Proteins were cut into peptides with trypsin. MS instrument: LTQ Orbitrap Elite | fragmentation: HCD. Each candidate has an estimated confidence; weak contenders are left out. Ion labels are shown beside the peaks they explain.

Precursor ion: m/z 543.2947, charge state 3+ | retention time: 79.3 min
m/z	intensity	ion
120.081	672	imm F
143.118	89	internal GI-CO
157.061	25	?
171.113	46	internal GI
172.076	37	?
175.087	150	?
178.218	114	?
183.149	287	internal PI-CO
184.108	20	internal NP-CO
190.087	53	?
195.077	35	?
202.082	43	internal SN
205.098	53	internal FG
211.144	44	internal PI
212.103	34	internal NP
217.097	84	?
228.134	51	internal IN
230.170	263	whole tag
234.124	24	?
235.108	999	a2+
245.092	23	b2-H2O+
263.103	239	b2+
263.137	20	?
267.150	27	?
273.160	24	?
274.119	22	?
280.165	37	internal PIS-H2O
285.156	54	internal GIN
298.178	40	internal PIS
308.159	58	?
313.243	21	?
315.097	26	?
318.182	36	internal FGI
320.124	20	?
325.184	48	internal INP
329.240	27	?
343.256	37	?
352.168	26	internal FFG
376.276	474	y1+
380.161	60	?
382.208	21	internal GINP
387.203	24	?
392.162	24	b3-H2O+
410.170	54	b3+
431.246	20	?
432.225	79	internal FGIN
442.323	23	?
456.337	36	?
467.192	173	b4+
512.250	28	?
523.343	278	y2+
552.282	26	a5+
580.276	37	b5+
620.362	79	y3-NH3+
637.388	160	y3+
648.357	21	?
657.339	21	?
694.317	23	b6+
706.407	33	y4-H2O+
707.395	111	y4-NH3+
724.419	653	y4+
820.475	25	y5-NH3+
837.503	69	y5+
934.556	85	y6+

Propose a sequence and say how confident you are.
DFFGINPISNFK[TMT6plex] (0.99)

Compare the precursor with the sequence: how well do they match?
m/z calculated: 543.2942. Resulting error: +0.9 ppm.

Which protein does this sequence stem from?
Sarcalumenin (Srl, Q7TQ48), residues 402 to 413.